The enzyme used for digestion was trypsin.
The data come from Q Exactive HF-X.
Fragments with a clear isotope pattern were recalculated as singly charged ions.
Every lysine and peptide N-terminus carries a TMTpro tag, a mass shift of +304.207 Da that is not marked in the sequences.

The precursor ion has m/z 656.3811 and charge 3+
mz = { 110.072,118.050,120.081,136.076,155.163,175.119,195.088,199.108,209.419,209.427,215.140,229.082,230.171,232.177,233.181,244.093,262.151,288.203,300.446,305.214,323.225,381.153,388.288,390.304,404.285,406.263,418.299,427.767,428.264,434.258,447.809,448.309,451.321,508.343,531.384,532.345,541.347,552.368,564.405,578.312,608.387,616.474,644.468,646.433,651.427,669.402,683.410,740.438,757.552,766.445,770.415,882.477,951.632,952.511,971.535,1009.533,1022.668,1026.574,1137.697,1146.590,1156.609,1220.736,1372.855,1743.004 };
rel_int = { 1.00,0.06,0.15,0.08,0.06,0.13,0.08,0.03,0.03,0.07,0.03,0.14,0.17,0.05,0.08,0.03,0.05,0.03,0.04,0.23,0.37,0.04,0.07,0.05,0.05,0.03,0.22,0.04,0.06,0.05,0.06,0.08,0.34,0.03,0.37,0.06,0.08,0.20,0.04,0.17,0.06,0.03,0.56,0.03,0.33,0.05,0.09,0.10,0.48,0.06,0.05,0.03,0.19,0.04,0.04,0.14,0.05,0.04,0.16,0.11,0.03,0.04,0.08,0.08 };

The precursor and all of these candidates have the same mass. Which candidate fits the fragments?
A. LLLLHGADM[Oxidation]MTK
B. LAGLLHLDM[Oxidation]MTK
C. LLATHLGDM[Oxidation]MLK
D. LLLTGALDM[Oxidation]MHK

A - LLLLHGADM[Oxidation]MTK. Per candidate, the matched b and y ions number 11 for A, 6 for B, 4 for C and 4 for D.

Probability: 0.95
Labelled peaks: {"Imm-H": 110.072, "int. HG": 195.088, "int. GAD": 244.093, "intact tag": 305.214, "int. HGAD": 381.153, "a1": 390.304, "b1": 418.299, "b5^2": 447.809, "y1": 451.321, "b2": 531.384, "y2": 552.368, "a3": 616.474, "b3": 644.468, "y3": 683.410, "b4": 757.552, "y4-CH4SO": 766.445, "b6": 951.632, "y6-CH4SO": 952.511, "y7-CH4SO": 1009.533, "b7": 1022.668, "b8": 1137.697, "y8-CH4SO": 1146.590, "b9-CH4SO": 1220.736}